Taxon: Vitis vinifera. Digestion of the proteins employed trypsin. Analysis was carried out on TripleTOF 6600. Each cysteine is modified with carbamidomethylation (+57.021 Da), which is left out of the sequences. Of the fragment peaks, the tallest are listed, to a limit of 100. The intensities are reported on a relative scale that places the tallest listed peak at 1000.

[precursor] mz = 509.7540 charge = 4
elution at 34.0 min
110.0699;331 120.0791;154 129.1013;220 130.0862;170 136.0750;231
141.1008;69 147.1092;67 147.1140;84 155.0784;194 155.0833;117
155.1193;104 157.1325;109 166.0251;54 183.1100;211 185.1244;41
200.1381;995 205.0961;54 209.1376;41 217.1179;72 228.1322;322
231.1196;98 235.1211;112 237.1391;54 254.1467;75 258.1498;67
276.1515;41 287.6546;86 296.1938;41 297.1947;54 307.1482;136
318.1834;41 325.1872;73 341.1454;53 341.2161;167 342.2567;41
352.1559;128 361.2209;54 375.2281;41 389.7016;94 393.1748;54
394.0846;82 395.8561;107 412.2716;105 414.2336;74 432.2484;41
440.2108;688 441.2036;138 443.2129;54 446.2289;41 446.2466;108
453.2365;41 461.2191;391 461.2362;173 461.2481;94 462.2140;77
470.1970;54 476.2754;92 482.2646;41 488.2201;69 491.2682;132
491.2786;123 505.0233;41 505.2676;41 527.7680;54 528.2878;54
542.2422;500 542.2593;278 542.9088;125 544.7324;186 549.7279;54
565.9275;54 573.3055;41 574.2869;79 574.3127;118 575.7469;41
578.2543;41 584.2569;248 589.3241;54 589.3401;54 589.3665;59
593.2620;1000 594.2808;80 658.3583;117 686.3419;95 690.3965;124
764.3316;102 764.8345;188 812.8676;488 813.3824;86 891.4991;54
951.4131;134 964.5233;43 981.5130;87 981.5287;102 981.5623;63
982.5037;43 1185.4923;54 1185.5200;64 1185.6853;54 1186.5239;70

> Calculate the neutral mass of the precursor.
Mass (neutral) 2034.987 Da, computed as (m/z − 1.00728) × 4.

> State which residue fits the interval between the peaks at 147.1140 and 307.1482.
For a gap of 160.0342, the match is cysteine (C) with carbamidomethylation, with residue mass 160.0306.

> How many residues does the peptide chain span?
It contains 18 residues.

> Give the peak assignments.
H immonium	110.0699
y1-18	129.1013
y1-17	130.0862
Y immonium	136.0750
y1	147.1140
internal PG	155.0784
internal LA-28	157.1325
internal LA	185.1244
a2	200.1381
b2	228.1322
internal PH	235.1211
internal PGV	254.1467
y2	307.1482
internal APGV	325.1872
b3	341.2161
y9^3+	395.8561
b4	412.2716
internal PGVAD	440.2108
y3	470.1970
b5-18	491.2786
precursor-18^4+	505.2676
y14^3+	542.2422
y8^2+	544.7324
y15^3+	565.9275
y9-18^2+	584.2569
y9^2+	593.2620
y13^2+	764.3316
y13^2+ iso1	764.8345
y14^2+	812.8676
y14^2+ iso1	813.3824
y7	951.4131
y9	1185.5200
y9 iso1	1186.5239

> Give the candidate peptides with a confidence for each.
NILAPGVADPHGTWHYCK
Probability correct: 0.99

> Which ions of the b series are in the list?
b2, b3 and b4.

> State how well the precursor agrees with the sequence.
Error +6.6 ppm vs. calculated m/z 509.7506.